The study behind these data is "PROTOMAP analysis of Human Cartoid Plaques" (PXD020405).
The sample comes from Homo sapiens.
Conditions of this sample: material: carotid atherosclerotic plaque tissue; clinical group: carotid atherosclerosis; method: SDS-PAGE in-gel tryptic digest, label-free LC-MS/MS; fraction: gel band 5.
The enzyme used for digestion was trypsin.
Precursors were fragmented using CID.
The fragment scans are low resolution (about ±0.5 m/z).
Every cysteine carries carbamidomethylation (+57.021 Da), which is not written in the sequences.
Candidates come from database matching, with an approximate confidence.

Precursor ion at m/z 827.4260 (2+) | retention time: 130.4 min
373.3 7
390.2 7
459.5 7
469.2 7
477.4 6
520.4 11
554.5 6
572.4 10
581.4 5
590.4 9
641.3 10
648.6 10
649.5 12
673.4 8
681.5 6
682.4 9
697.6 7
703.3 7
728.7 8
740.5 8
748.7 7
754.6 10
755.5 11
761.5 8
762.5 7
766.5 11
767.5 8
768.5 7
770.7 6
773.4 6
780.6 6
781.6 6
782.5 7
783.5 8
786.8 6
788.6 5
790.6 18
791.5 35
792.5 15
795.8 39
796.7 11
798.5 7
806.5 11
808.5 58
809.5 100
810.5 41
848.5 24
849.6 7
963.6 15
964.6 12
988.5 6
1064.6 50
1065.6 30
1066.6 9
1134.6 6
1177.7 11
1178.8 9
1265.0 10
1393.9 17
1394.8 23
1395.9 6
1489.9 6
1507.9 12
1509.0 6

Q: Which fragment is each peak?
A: 520.4 is y4; 648.6 is y5; 761.5 is y6; 848.5 is y7; 963.6 is y8; 1064.6 is y9; 1177.7 is y10; 1265.0 is y11; 1393.9 is y12; 697.6 is y12(2+); 390.2 is b3; 477.4 is b4; 590.4 is b5; 806.5 is b7; 1134.6 is b10; 1394.8 is b12; 1507.9 is b13; 459.5 is b4-H2O; 572.4 is b5-H2O; 673.4 is b6-H2O; 788.6 is b7-H2O; 988.5 is b9-H2O; 1489.9 is b13-H2O; 849.6 is y7+i; 1065.6 is y9+i; 1178.8 is y10+i; 1395.9 is b12+i; 1509.0 is b13+i

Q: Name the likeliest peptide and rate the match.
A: LM[Oxidation]ESITDSLQM[Oxidation]LIK (high, 99%)

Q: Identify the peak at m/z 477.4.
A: m/z 477.4 is assigned as b4, that is, the first 4 residues (LMES), charge 1+.

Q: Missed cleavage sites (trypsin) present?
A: None.

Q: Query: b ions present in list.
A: b3, b4, b5, b7, b10, b12 and b13.